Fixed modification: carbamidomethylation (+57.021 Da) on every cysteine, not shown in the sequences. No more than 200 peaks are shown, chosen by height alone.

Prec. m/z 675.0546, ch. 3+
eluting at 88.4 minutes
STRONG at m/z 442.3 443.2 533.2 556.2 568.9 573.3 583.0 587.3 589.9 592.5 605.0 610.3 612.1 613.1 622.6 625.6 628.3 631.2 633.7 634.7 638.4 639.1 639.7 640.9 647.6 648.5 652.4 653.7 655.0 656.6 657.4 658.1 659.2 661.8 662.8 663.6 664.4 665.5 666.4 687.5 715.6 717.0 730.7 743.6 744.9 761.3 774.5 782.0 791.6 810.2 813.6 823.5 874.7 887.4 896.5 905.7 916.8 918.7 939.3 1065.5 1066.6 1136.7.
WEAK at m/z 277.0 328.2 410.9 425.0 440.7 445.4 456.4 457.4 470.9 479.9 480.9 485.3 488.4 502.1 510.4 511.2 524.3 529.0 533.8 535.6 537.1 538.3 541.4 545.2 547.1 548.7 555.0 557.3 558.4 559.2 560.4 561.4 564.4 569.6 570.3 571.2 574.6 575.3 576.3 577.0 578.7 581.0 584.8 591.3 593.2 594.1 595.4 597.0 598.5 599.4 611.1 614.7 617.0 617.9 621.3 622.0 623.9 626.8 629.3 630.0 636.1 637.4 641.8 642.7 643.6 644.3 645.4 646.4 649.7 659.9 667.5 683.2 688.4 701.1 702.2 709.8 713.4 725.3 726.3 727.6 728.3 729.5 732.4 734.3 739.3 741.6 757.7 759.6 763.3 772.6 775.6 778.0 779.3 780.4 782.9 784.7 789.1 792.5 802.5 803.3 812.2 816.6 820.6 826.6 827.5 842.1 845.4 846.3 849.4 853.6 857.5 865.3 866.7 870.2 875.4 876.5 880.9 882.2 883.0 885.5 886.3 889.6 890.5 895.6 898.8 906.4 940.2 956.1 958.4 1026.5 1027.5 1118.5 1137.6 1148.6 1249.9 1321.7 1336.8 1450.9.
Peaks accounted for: y4 = 442.3, y5 = 573.3, y6 = 687.5, y7 = 774.5, y8 = 887.4, b4 = 457.4, b8 = 853.6, b10 = 1065.5, b11 = 1136.7, b11^2 = 568.9, b12 = 1249.9, b12^2 = 625.6, b13 = 1336.8, b15^2 = 791.6, b17^2 = 889.6, b18^2 = 939.3, b5-18 = 538.3, y4 iso1 = 443.2, y6 iso1 = 688.4, y7 iso1 = 775.6, b10 iso1 = 1066.6, b11 iso1 = 1137.6
Candidate peptides: {"ITLEVPAELVALSNMPVVK": 0.90}
PTMs: none | Error: -0.8 ppm | Intensity explained: 23% | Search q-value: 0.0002 | Neutral mass: 2022.142 Da | Residues whose order the peaks leave open: I1-E4, V5-E8, L9-V10, P16-V17

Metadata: Enzyme used for proteolysis: trypsin. Fragmentation by CID. Fragment tolerance: 0.5 m/z.